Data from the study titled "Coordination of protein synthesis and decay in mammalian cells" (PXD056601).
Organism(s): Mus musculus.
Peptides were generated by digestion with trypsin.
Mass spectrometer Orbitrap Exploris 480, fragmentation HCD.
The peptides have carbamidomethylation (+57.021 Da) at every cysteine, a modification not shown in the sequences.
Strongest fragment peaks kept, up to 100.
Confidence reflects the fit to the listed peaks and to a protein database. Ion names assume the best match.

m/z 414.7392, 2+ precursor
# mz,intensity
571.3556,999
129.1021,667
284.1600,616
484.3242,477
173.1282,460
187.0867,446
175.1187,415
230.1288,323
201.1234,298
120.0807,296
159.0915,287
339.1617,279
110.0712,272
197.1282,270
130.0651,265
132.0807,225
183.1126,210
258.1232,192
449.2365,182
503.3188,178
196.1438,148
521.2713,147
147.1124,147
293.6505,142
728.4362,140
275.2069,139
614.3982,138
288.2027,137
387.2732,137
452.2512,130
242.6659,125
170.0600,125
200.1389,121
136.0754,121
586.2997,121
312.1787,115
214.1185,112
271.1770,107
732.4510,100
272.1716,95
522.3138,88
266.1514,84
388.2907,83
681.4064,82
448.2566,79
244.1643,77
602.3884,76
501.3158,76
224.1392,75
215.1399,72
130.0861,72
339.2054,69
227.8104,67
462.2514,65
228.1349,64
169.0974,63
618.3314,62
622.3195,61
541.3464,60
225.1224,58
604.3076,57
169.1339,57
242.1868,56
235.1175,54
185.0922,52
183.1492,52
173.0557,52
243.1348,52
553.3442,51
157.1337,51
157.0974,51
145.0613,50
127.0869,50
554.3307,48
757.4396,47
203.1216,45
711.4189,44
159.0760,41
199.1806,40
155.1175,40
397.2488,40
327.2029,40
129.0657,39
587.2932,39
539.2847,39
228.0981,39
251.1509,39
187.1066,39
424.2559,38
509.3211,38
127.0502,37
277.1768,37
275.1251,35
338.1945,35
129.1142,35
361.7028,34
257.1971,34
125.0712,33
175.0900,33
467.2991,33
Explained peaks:
175.1187,y1 +R
288.2027,y2 +L
387.2732,y3 +V
484.3242,y4 +P
242.6659,y4^2+
571.3556,y5 +S
757.4396,y6 +W
258.1232,b2 +AW
271.1770,y2-NH3
467.2991,y4-NH3
553.3442,y5-H2O
554.3307,y5-NH3
277.1768,y5-H2O^2+
230.1288,a2
266.1514,internal SPV-H2O
284.1600,internal SPV
129.1142,immonium R
159.0915,immonium W
Sequence: AWSPVLR
Posterior probability: 0.99
PTMs: none
Error: -1.8 ppm
Bond coverage: 6 of 6
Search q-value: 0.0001